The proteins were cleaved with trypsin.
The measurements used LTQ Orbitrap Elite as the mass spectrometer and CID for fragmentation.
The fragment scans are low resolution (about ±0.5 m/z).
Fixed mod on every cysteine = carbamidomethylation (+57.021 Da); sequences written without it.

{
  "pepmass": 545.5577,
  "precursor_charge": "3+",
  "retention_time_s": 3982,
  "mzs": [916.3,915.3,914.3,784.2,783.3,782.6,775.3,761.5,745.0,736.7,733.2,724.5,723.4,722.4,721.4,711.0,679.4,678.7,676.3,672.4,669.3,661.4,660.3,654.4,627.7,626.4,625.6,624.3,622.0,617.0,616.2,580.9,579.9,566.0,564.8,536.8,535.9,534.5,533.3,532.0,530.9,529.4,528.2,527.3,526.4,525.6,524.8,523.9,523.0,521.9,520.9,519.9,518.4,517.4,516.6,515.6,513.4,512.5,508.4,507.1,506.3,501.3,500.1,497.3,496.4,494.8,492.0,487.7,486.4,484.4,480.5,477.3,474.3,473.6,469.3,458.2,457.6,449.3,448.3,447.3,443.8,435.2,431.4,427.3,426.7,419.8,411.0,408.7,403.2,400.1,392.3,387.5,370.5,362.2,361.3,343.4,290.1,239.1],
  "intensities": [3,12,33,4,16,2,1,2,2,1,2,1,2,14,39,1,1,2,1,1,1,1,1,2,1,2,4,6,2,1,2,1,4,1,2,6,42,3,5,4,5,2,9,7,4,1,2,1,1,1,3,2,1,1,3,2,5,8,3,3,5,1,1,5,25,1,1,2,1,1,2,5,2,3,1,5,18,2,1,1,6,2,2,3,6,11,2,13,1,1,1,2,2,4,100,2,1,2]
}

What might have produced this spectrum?
KQDS(+79.97)DEMPFGCIK (prob. 0.99)

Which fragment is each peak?
361.3: y6^2
408.7: b7-H3PO4^2
426.7: y7^2
457.6: b7^2 or b8-H3PO4^2
477.3: y4
506.3: b8^2
530.9: b9-H3PO4^2
624.3: y5
721.4: y6
722.4: y6 13C
783.3: b6
784.2: b6 13C
914.3: b7
915.3: b7 13C

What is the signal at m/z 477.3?
For m/z 477.3, the assignment is y4: the last 4 residues (GCIK), charge 1+.

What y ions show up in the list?
y4, y5, y6 and y7.